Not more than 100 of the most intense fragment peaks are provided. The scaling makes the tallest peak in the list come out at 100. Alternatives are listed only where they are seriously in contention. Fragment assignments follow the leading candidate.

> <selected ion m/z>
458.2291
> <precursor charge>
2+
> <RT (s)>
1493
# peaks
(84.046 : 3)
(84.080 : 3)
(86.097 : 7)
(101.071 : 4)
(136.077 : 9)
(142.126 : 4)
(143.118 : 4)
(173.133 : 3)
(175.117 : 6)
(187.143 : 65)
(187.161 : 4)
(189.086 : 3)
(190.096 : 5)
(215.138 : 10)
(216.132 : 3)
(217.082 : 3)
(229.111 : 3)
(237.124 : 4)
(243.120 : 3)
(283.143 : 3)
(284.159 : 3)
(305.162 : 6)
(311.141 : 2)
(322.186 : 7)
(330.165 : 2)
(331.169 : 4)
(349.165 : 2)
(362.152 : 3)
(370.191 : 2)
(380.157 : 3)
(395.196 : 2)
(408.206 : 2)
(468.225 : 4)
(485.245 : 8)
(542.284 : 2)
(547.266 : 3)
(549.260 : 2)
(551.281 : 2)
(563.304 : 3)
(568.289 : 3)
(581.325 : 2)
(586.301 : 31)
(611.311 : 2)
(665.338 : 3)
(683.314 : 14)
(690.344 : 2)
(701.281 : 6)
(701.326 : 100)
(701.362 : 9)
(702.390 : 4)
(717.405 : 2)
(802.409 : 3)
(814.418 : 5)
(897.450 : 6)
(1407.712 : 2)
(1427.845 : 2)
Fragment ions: Imm-L/I 86.097; Imm-Y 136.077; y1 175.117; a2 187.143; internal-DT-CO 189.086; b2 215.138; internal-DT 217.082; y2-NH3 305.162; y2 322.186; b3 330.165; y3-NH3 468.225; y3 485.245; y4-H2O 568.289; y4 586.301; y5-H2O 683.314; y5 701.326; y6 814.418
Rank 1: TIDTYFR [0.99]
Monoisotopic mass: 914.4498 Da; Error: -6.7 ppm; Bonds covered: 6 of 6; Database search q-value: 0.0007; Precursor neutral mass: 914.444 Da

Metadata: Organism(s): Schistosoma haematobium. Adult/egg ES from 72 h serum-free Basch culture, tegument by freeze/thaw/vortex, SEA by urea/SDS lysis; OFFGEL fractionation (24 fractions) or in-solution trypsin digest; C18 nanoLC, TripleTOF 5600 DDA (IDA, top 20). Sample conditions: run type: fraction series; strain: Egyptian strain; extract: OFFGEL fraction, trypsin digest; fraction: 9. Protein cleavage by trypsin. Recorded on TripleTOF 5600.